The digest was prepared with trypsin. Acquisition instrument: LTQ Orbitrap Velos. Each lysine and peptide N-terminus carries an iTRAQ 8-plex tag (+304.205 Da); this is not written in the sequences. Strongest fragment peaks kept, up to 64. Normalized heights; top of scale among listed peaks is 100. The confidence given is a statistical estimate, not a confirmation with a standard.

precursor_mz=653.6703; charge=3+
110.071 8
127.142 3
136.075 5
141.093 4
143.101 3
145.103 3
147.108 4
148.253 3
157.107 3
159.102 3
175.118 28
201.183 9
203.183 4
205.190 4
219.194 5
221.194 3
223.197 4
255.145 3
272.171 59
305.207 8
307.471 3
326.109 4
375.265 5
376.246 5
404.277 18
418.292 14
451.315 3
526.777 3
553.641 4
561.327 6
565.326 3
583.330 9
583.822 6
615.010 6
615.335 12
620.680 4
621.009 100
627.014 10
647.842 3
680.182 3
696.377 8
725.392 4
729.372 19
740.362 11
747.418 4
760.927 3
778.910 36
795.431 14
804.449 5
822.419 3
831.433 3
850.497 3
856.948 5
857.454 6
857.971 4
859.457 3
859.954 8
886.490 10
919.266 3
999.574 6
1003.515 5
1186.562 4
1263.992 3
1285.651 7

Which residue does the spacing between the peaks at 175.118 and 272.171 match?
Delta = 97.053; match: proline (P) (residue mass 97.053).

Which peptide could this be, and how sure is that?
1) VYELGVRPGSSAS[Phospho]PR	95%

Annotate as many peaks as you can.
136.075 (Imm-Y); 157.107 (y1-H2O); 175.118 (y1); 255.145 (y2-NH3); 272.171 (y2); 305.207 (intact tag); 404.277 (b1); 526.777 (y11-H3PO4²⁺); 561.327 (b7²⁺); 583.330 (y12-H3PO4²⁺); 621.009 (prec-H3PO4³⁺); 647.842 (y13-H3PO4²⁺); 696.377 (b3); 725.392 (b11²⁺); 729.372 (y14-H3PO4²⁺); 740.362 (y8-H3PO4); 760.927 (b12²⁺); 795.431 (b13-H3PO4²⁺)

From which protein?
Uncharacterized protein (PHATRDRAFT_47461, B7G3G2), residues 132 to 146.